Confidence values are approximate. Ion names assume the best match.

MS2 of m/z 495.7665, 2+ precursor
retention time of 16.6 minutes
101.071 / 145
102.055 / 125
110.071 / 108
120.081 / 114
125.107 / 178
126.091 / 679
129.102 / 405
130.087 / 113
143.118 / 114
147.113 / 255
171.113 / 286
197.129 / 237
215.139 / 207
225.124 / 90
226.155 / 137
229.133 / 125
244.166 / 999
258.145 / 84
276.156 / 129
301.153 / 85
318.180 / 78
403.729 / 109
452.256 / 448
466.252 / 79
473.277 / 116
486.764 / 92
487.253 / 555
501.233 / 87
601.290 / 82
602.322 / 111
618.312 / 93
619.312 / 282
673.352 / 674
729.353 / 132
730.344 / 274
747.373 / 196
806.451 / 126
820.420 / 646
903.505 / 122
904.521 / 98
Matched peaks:
| m/z | ion |
|---|---|
| 147.11 | y1 |
| 244.17 | y2 |
| 473.28 | y4 |
| 602.32 | y5 |
| 673.35 | y6 |
| 820.42 | y7 |
| 171.11 | b1 |
| 318.18 | b2 |
| 619.31 | b5 |
| 747.37 | b6 |
| 129.10 | y1-H2O |
| 130.09 | y1-NH3 |
| 226.16 | y2-H2O |
| 301.15 | b2-NH3 |
| 501.23 | b4-NH3 |
| 601.29 | b5-H2O |
| 729.35 | b6-H2O |
| 730.34 | b6-NH3 |
| 143.12 | a1 |
| 486.76 | parent-H2O²⁺ |
| 487.25 | parent-NH3²⁺ |
| 101.07 | Q immonium |
| 102.06 | E immonium |
| 120.08 | F immonium |
Assignment: (ac)-KFAETQPK
Probability: 99%
Modified residues: acetylation on the N-terminus
Elemental formula: C45H71N11O14
Precursor mass error: +0.3 ppm
Protein: Elongation factor 1-gamma (EEF1G, P26641)
Location: 220-227
Taxon: Homo sapiens
Residues whose order the peaks leave open: none

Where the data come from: The sample derives from Homo sapiens. The peptides result from digestion with trypsin. Tandem mass spectra were obtained by HCD.